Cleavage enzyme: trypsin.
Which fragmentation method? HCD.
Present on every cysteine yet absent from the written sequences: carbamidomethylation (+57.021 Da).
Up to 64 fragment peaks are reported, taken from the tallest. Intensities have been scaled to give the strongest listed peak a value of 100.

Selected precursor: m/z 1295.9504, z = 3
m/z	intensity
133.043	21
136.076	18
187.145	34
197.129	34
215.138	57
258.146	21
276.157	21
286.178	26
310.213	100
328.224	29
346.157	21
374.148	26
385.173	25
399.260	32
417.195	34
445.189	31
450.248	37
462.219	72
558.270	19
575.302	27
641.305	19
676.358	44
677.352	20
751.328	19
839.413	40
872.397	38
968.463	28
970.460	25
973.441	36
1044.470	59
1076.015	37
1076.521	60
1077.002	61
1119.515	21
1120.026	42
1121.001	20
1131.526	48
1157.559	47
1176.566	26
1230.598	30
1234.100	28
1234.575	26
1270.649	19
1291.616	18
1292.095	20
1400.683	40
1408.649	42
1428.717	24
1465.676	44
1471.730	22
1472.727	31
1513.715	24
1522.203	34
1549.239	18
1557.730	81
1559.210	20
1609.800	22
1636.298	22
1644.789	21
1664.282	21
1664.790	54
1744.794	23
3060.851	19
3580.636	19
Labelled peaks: no ion series assigned
Leading candidate: unidentified
Observed mass: 3884.829 Da